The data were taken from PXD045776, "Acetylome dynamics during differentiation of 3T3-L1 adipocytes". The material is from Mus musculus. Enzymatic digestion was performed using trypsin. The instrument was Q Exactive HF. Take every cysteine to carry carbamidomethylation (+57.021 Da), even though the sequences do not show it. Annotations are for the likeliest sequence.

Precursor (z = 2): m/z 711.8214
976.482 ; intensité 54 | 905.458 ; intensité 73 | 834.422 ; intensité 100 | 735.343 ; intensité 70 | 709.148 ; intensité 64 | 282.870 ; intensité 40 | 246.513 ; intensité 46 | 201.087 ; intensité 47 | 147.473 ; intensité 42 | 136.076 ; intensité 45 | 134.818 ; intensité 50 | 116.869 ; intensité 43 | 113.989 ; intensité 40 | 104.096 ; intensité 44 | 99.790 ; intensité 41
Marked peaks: b2 (201.087), y5 (735.343), y6 (834.422), y7 (905.458), y8 (976.482)
First choice: AEMDAAVESCK(prop)R
Reliability: 40%
Runners-up: something unlisted (60%)
Observed mass: 1421.628 Da